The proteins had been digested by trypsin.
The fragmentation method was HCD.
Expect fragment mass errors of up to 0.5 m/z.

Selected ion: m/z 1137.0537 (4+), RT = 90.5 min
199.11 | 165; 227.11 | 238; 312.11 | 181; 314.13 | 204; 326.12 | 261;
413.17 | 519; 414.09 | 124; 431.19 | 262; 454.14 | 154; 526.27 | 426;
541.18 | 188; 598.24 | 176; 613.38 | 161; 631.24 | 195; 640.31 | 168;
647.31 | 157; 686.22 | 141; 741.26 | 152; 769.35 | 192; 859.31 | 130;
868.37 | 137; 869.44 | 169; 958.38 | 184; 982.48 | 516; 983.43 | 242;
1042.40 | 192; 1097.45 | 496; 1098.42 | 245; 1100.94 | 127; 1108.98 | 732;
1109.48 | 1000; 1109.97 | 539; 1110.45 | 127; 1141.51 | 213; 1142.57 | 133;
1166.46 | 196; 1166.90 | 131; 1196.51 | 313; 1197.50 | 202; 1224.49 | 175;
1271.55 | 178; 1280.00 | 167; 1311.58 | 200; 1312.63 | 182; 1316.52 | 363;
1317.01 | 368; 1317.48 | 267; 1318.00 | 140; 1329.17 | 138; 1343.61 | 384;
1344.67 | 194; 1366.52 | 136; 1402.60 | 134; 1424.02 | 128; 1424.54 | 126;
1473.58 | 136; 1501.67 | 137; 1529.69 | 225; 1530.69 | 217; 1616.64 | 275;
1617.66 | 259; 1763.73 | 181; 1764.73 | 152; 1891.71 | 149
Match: DTLTISGKPEVTC[+57.0215]VVVDVGQDDPEVQFSWFVDNVEVH[+57.0215]TAR [70%]; else another sequence or form [30%]
Fragment ions:
199.11 | 165 <?>; 227.11 | 238 <?>; 312.11 | 181 <b3-H2O>; 314.13 | 204 <?>; 326.12 | 261 <?>;
413.17 | 519 <b4-H2O>; 414.09 | 124 <b4-H2O iso1>; 431.19 | 262 <b4>; 454.14 | 154 <?>; 526.27 | 426 <b5-H2O>;
541.18 | 188 <y4>; 598.24 | 176 <?>; 613.38 | 161 <?>; 631.24 | 195 <b6>; 640.31 | 168 <y5>;
647.31 | 157 <?>; 686.22 | 141 <?>; 741.26 | 152 <?>; 769.35 | 192 <y6>; 859.31 | 130 <y21(3+)>;
868.37 | 137 <y7>; 869.44 | 169 <?>; 958.38 | 184 <?>; 982.48 | 516 <y8>; 983.43 | 242 <y8 iso1>;
1042.40 | 192 <b10>; 1097.45 | 496 <y9>; 1098.42 | 245 <y9 iso1>; 1100.94 | 127 <?>; 1108.98 | 732 <?>;
1109.48 | 1000 <y18(2+)>; 1109.97 | 539 <?>; 1110.45 | 127 <?>; 1141.51 | 213 <b11>; 1142.57 | 133 <b11 iso1>;
1166.46 | 196 <y19(2+)>; 1166.90 | 131 <?>; 1196.51 | 313 <y10>; 1197.50 | 202 <y10 iso1>; 1224.49 | 175 <y20(2+) or b12-H2O>;
1271.55 | 178 <?>; 1280.00 | 167 <?>; 1311.58 | 200 <?>; 1312.63 | 182 <?>; 1316.52 | 363 <?>;
1317.01 | 368 <y22(2+)>; 1317.48 | 267 <?>; 1318.00 | 140 <?>; 1329.17 | 138 <?>; 1343.61 | 384 <y11>;
1344.67 | 194 <y11 iso1>; 1366.52 | 136 <y23(2+) or y36-H2O(3+)>; 1402.60 | 134 <b13>; 1424.02 | 128 <y24(2+)>; 1424.54 | 126 <?>;
1473.58 | 136 <y25(2+)>; 1501.67 | 137 <b14>; 1529.69 | 225 <y12>; 1530.69 | 217 <y12 iso1>; 1616.64 | 275 <y13>;
1617.66 | 259 <y13 iso1>; 1763.73 | 181 <y14>; 1764.73 | 152 <y14 iso1>; 1891.71 | 149 <y15>